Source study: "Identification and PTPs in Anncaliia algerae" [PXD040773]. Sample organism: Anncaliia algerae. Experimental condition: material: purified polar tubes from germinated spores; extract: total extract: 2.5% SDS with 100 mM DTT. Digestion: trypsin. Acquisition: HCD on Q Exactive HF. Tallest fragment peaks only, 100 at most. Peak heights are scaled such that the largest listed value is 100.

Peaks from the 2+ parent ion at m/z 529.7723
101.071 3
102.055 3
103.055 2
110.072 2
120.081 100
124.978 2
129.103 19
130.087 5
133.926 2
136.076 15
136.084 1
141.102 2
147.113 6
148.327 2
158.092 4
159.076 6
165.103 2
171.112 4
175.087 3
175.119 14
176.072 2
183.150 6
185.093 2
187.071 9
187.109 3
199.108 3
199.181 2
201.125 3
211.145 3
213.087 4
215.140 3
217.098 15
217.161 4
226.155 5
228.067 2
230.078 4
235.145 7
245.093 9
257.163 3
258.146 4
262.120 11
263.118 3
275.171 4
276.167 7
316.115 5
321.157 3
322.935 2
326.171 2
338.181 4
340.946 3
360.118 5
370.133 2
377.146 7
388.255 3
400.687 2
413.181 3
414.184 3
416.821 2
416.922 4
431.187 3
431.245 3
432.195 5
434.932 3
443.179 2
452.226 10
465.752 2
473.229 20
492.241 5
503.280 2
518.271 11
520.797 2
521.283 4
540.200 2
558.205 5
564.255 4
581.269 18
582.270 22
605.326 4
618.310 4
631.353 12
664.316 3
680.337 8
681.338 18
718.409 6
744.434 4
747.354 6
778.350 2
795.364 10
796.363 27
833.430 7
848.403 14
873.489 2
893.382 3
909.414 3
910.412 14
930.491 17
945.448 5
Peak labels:
mz,ion
101.071,Q immonium
102.055,E immonium
129.103,y1-H2O+
130.087,y1-NH3+
147.113,y1+
183.150,a2+
211.145,b2+
257.163,y2-H2O+
258.146,y2-NH3+
275.171,y2+
388.255,y3+
473.229,y8++
503.280,y4+
618.310,y5+
747.354,y6+
848.403,y7+
945.448,y8+
Call: LPTEDDIQK
Reliability: highly likely
Chemical formula: C45H75N11O18
Calculated mass: 1057.5292 Da
Matched intensity: 17%
Cleavages seen: 8 of 8
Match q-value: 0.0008
Protein: ADP,ATP carrier protein (H312_02469, A0A059EZ60)
Position in protein: 23-31
Organism: Anncaliia algerae
Likely co-fragmented peptide: FNDVENYR, 2+, precursor 528.74. Ions: y1+ 175.119, b2+ 262.120, y2+ 338.181, b3+ 377.146, y3+ 452.226, y4+ 581.269, y5+ 680.337, y6+ 795.364